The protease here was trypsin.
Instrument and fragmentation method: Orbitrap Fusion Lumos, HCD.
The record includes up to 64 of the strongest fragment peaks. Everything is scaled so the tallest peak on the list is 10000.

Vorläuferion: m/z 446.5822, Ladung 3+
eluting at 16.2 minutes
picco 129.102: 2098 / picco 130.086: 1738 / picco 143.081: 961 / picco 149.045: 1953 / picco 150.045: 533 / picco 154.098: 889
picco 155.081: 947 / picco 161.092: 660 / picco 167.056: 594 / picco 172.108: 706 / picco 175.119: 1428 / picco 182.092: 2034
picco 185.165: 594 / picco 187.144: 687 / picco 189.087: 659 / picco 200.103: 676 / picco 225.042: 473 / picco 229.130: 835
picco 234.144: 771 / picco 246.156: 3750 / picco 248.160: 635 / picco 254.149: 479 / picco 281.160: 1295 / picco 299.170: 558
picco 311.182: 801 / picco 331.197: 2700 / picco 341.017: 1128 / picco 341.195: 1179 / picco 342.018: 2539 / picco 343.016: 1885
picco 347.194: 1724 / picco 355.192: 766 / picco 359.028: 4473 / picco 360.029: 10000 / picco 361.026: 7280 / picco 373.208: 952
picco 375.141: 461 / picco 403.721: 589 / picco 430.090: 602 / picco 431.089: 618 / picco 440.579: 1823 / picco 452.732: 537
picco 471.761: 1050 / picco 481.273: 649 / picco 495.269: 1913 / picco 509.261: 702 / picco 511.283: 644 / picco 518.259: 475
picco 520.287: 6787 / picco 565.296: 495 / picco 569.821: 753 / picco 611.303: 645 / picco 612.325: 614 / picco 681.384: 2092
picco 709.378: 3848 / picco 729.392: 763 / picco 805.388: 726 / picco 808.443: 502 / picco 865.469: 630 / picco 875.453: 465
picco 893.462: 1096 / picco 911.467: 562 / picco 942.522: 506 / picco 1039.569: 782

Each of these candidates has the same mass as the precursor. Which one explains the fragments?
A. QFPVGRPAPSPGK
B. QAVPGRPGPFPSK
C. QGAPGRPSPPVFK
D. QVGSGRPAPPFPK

Option B.

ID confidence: 99%
Peak identities: {"y1-H2O": 129.102, "y1-NH3": 130.086, "a2": 172.108, "b2-H2O": 182.092, "b2": 200.103, "y2": 234.144, "int. VPG": 254.149, "b3-H2O": 281.160, "b3": 299.170, "int. PGR": 311.182, "y3": 331.197, "y10 3+": 347.194, "b8-H2O 2+": 373.208, "parent-H2O 3+": 440.579, "y9 2+": 471.761, "b10-H2O 2+": 495.269, "y10-H2O 2+": 511.283, "y10 2+": 520.287, "y11 2+": 569.821, "y7": 729.392, "y9": 942.522, "y10": 1039.569}